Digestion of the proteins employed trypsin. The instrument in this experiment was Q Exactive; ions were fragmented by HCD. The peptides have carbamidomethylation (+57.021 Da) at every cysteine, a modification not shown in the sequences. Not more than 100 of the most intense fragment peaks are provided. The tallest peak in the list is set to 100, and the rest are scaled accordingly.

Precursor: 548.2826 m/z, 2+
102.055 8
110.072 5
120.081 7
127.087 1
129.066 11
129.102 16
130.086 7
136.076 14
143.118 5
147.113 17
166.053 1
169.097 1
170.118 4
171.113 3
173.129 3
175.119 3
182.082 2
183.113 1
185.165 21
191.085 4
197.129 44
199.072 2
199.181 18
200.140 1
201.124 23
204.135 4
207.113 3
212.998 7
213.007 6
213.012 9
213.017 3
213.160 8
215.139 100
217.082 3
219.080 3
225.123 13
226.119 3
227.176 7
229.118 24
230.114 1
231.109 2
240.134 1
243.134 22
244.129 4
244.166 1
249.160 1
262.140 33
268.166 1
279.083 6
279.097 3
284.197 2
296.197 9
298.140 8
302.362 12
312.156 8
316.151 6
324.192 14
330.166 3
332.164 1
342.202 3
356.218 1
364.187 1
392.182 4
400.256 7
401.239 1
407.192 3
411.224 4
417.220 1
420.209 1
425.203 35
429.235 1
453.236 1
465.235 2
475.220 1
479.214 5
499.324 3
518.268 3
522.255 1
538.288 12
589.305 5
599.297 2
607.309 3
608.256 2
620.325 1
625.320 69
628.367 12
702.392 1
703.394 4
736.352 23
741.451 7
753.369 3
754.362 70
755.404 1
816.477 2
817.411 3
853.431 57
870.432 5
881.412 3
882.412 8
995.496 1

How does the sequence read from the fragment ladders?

The neutral mass is 1094.551 Da for the 2+ precursor at m/z 548.2826.

The y series is read from the C-terminus and starts from water plus a proton (19.018):
y1 147.113: +128.095 = K
y2 262.140: +115.027 = D
y3 425.203: +163.063 = Y
y4 538.288: +113.085 = L/I
y5 625.320: +87.032 = S
y6 754.362: +129.042 = E
y7 853.431: +99.069 = V
From: last y ion; to: whole peptide (MH+); difference: 242.13 = a mass that would fit E + L/I, or K + N

b series, N-terminal residue first, counted from a proton (1.007):
b2 243.134: +242.127 = a mass that would fit E + L/I, or K + N
b3 342.202: +99.068 = V

Combined: {242.127}VESLYDK. These steps give only the mass of each gap. Read L as L or I.

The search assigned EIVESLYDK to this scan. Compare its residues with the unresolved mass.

242.127: EI, 242.127 by calculation
Whole peptide: calculated 1094.550 Da, measured 1094.551.

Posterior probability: 0.99
Peak identities:
a1+	102.055
y1-H2O+	129.102
y1-NH3+	130.086
imm. Y	136.076
y1+	147.113
internal-SL-CO	173.129
internal-SL-H2O	183.113
internal-IV-CO	185.165
internal-ES-H2O	199.072
internal-SL	201.124
internal-IV	213.160
a2+	215.139
internal-ES	217.082
b2-H2O+	225.123
internal-VE	229.118
b2+	243.134
y2-H2O+	244.129
y2+	262.140
internal-YD	279.097
internal-VES-H2O	298.140
internal-ESL-H2O	312.156
internal-VES	316.151
b3-H2O+	324.192
internal-ESL	330.166
b3+	342.202
internal-SLY	364.187
internal-LYD	392.182
y3-H2O+	407.192
y3+	425.203
internal-IVES	429.235
b4-H2O+	453.236
internal-SLYD	479.214
y4+	538.288
y5-H2O+	607.309
y5+	625.320
y6-H2O+	736.352
y6+	754.362
y7+	853.431